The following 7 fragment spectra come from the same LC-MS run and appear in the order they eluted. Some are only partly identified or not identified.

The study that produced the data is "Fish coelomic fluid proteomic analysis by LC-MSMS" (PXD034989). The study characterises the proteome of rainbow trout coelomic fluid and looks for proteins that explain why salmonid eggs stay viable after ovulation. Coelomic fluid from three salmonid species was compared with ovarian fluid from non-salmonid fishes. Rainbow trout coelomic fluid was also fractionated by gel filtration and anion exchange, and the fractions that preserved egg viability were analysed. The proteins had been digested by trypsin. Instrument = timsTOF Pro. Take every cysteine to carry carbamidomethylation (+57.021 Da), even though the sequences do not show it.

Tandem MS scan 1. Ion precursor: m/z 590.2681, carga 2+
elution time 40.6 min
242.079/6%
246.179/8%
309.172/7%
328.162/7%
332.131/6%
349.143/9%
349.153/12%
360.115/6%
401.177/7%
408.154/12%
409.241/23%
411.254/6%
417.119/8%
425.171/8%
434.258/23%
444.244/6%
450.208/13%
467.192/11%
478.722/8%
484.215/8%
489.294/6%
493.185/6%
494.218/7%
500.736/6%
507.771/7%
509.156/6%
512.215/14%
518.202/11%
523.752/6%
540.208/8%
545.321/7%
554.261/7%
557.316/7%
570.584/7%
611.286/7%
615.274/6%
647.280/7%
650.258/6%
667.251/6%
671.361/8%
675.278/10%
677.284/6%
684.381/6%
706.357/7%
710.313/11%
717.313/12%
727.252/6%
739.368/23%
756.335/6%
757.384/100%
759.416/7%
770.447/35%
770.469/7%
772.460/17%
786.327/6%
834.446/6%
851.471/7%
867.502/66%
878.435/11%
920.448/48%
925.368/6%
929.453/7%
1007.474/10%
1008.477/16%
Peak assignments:
y2+ 246.18
y3+ 409.24
y6+ 757.38
y7+ 920.45
y8+ 1007.47
y6-H2O+ 739.37
Suggested sequence: DGSYSNFYVK - 99%
Precursor mass error: -2.3 ppm
Stretches of unproven order: D1-G2, S5-F7, V9-K10

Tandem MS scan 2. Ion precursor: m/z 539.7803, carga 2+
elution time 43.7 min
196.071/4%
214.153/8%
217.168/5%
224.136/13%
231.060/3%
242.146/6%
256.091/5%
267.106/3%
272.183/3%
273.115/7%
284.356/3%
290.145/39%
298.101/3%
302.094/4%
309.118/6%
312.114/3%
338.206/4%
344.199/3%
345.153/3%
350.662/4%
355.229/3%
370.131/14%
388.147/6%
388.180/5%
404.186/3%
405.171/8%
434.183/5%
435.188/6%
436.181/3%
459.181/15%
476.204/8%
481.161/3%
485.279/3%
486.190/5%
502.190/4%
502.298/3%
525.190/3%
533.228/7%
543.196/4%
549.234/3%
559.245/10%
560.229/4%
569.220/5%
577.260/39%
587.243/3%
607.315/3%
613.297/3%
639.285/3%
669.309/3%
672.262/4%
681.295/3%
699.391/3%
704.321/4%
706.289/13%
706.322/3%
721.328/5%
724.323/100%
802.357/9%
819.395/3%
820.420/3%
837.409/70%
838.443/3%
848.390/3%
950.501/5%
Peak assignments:
y2+ 290.15
y3+ 405.17
y4+ 476.20
y5+ 577.26
y6+ 724.32
y7+ 837.41
y8+ 950.50
b2+ 242.15
b3+ 355.23
b4+ 502.30
y2-NH3+ 273.12
y3-NH3+ 388.15
y4-NH3+ 459.18
y5-H2O+ 559.25
y5-NH3+ 560.23
y6-H2O+ 706.32
y7-H2O+ 819.40
b2-H2O+ 224.14
b3-NH3+ 338.21
b4-NH3+ 485.28
a2+ 214.15
int DD 231.06
int ADD 302.09
int FTAD 435.19
Suggested sequence: QLLFTADDR - 99%
Precursor mass error: +0.5 ppm
Stretches of unproven order: D8-R9

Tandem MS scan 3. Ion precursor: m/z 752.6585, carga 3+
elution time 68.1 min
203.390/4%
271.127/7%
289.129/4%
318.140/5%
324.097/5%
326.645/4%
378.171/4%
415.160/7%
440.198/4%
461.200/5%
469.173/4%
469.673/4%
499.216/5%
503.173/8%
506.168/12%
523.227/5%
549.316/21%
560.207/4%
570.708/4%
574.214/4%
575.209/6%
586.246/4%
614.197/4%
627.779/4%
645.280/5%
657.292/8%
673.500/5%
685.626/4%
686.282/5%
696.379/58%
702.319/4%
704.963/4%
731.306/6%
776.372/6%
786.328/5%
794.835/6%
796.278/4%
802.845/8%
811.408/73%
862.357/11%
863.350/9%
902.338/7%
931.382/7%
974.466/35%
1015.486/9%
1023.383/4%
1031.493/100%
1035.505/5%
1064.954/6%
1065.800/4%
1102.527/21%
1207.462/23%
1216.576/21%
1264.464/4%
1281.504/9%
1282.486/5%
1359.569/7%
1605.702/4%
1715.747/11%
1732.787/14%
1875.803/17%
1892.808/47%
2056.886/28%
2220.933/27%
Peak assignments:
y4+ 549.32
y5+ 696.38
y6+ 811.41
y7+ 974.47
y8+ 1031.49
y9+ 1102.53
y10+ 1216.58
y13++ 802.85
y14+ 1732.79
y15+ 1892.81
b5++ 326.65
b11+ 1282.49
y11-NH3+ 1359.57
y14-NH3+ 1715.75
y15-NH3+ 1875.80
b4-H2O+ 506.17
b6-H2O+ 731.31
b7-H2O+ 862.36
b7-NH3+ 863.35
b8-NH3+ 1023.38
b10-H2O+ 1207.46
b15-H2O++ 902.34
int CK 289.13
int YC 324.10
int PMCN 503.17
int AYCK 523.23
Suggested sequence: EAYCKPMCNAGYDFNFLR - 99%
Precursor mass error: -2.7 ppm
Stretches of unproven order: E1-Y3, P6-C8, N15-R18

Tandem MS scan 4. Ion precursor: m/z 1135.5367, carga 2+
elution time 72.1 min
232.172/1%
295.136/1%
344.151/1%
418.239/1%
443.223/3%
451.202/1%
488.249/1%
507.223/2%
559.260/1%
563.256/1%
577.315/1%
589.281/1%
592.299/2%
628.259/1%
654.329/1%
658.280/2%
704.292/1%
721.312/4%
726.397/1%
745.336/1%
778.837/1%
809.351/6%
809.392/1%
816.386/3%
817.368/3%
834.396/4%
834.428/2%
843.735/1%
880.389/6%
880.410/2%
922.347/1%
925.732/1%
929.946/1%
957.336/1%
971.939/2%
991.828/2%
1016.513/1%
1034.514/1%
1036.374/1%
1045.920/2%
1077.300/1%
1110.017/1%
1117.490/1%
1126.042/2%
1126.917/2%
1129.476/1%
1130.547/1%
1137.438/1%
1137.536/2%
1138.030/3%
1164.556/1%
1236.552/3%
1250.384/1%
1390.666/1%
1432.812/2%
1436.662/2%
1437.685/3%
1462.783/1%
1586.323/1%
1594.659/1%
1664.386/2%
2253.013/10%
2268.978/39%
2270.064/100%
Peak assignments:
y4+ 418.24
y6+ 592.30
y8+ 809.35
y9+ 880.39
y12+ 1236.55
y14+ 1436.66
b3+ 344.15
b4+ 443.22
b6+ 721.31
b7+ 834.40
b9+ 1034.51
b12+ 1390.67
y5-NH3+ 488.25
b6-NH3+ 704.29
b7-H2O+ 816.39
b7-NH3+ 817.37
b9-H2O+ 1016.51
precursor+ 2270.06
Suggested sequence: TNQVDYISIENLAGCSSSVGR - 90%
Precursor mass error: -2.5 ppm
Source protein: Metalloendopeptidase (A0A8C1M163)
Protein positions: 111-131
Stretches of unproven order: T1-Q3, D5-Y6, S8-I9, E10-L12, G14-C15, S18-R21

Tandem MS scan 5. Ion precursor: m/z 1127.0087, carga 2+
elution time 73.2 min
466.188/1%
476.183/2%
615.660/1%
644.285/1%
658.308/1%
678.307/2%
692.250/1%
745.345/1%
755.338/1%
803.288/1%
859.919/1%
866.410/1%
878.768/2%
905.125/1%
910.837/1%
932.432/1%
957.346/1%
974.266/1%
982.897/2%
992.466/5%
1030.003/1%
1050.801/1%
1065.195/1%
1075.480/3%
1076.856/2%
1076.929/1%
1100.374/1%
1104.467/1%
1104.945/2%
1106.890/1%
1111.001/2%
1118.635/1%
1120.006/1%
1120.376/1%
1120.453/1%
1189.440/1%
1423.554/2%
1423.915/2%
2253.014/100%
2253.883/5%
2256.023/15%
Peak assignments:
y6+ 658.31
y7+ 745.35
y10+ 1075.48
b10+ 992.47
b5-H2O+ 476.18
b7-NH3+ 692.25
precursor+ 2253.01
Suggested sequence: YGGSETNLGIWGSWSGPENNK - 60%; else anything else - 40%

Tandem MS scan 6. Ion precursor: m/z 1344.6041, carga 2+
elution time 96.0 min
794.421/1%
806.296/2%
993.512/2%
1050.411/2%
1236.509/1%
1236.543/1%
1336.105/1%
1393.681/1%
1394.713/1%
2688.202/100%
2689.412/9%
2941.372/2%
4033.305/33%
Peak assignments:
y7+ 794.42
y9+ 993.51
b7+ 806.30
b9+ 1050.41
precursor-NH3++ 1336.11
precursor+ 2688.20
Suggested sequence: TMEDSQNLMM(ox)VAAEQAQFMANLAK - 50%; else TMEDSQNLM(ox)MVAAEQAQFMANLAK - 5%; else anything else - 45%
Too few site-determining ions to place the modification firmly.

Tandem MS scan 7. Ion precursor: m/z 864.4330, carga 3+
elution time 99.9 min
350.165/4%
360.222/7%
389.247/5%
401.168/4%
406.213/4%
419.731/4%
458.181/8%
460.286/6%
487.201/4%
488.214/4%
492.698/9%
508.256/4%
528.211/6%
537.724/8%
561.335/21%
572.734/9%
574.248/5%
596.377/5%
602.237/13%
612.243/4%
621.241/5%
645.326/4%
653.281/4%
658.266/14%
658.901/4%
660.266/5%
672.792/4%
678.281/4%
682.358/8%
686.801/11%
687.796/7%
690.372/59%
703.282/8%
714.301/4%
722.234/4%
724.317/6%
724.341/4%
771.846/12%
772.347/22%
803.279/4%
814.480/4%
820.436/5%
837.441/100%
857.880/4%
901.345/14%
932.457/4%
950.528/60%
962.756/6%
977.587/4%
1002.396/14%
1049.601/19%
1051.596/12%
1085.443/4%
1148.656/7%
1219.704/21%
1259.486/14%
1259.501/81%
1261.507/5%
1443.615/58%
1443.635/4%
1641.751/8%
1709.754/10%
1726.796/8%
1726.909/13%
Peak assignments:
y3+ 389.25
y4+ 460.29
y5+ 561.34
y6+ 690.37
y7+ 837.44
y8+ 950.53
y9+ 1049.60
y10+ 1148.66
y11+ 1219.70
b4+ 458.18
b6+ 658.27
b8+ 901.35
b9+ 1002.40
b12+ 1259.50
b14+ 1443.62
b16+ 1641.75
Suggested sequence: VQDDAEDQTAADLAVVLFETATLR - 99%
Precursor mass error: +0.4 ppm
Stretches of unproven order: V1-D4, A5-E6, D7-Q8, A10-D12, T22-R24